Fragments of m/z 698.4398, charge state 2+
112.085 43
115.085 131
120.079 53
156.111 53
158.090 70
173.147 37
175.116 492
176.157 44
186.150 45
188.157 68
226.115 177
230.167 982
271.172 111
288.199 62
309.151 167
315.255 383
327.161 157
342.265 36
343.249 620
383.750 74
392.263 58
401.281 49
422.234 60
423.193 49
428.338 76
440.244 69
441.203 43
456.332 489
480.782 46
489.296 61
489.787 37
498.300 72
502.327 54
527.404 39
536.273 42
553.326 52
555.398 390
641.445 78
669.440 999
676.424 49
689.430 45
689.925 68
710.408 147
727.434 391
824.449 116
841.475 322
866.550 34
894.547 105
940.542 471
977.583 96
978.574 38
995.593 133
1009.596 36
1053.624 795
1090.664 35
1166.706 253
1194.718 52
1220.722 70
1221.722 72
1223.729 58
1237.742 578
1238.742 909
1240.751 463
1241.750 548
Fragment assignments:
| m/z | ion |
|---|---|
| 669.44 | b4 |
| 230.17 | tag ion |
| 1053.62 | y9 |
| 343.25 | b1 |
| 175.12 | y1 |
| 456.33 | b2 |
| 940.54 | y8 |
| 727.43 | y6 |
| 555.40 | b3 |
| 315.26 | a1 |
| 841.48 | y7 |
| 226.12 | int PQ |
| 309.15 | int PQT-H2O |
| 327.16 | int PQT |
| 710.41 | y6-NH3 |
| 995.59 | b7 |
| 824.45 | y7-NH3 |
| 271.17 | y2-NH3 |
| 894.55 | b6 |
| 977.58 | b7-H2O |
| 641.45 | a4 |
| 428.34 | a2 |
| 158.09 | y1-NH3 |
| 440.24 | int PQTI |
| 689.93 | precursor-NH3(2+) |
| 288.20 | y2 |
| 502.33 | y4 |
| 553.33 | int PQTIL |
| 401.28 | y3 |
| 689.43 | precursor-H2O(2+) |
| 441.20 | int NPQT |
| 112.09 | immonium R-NH3 |
| 527.40 | a3 |
| 978.57 | b7-NH3 |
| 1090.66 | b8-H2O |
| 866.55 | a6 |
Ranked matches: {"(+229.16)-IIVNPQTILR": "almost certain"}
Formula: C61[13C]4H115N16[15N]O16
Backbone bonds with an ion: 8 of 9
Protein: Large ribosomal subunit protein bL21m (Mrpl21, Q9D1N9)
Organism: Mus musculus
Neutral mass: 1394.865 Da

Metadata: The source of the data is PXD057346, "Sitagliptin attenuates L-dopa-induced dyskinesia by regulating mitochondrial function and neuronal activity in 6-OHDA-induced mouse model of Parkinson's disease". In terms of species, the sample is from Mus musculus. Sample details: run type: fraction series; material: striatum; mixed conditions: vehicle + L-dopa and sitagliptin + L-dopa; fraction: fraction 01. The proteins were cleaved with trypsin. Spectra were recorded on Orbitrap Exploris 240 using HCD fragmentation.